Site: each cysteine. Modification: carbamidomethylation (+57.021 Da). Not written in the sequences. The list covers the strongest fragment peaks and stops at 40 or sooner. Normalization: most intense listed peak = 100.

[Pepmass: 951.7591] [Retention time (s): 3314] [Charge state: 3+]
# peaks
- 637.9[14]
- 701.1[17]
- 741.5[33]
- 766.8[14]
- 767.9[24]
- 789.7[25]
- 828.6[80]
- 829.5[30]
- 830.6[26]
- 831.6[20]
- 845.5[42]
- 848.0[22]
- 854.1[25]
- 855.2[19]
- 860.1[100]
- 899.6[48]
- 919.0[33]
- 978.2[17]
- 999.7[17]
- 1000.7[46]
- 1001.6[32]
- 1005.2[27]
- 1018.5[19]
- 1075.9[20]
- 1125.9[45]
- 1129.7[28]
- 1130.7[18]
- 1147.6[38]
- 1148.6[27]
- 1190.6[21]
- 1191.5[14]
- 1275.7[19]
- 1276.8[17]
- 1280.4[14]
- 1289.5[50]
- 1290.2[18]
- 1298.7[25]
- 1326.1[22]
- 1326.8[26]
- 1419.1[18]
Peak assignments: 701.1 y13-H2O++ | 741.5 y7+ | 828.6 y8+ | 829.5 y8+ isotope | 854.1 y15++ or b14-H2O++ | 860.1 y23+++ | 899.6 y9+ | 978.2 b16++ | 1000.7 y10+ | 1001.6 y10+ isotope | 1125.9 y20++ | 1129.7 y11+ | 1130.7 y11+ isotope | 1147.6 b10+ | 1148.6 b10+ isotope | 1275.7 b11+ | 1276.8 b11+ isotope | 1280.4 y23-H2O++ | 1289.5 y23++
Proposed sequence: [Formyl]-FTPTETNKAEQCCEETASSISLHGK
Match probability: 35%
Not ruled out: none

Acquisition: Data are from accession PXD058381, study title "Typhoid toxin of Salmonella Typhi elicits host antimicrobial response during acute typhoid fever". Organism(s): Homo sapiens. Conditions of this sample: material: blood plasma, immunodepleted of 14 abundant proteins. Enzymatic digestion was performed using trypsin. MS instrument: LTQ Orbitrap Elite | fragmentation: CID. Low-resolution MS/MS; allow 0.5 m/z on fragment masses.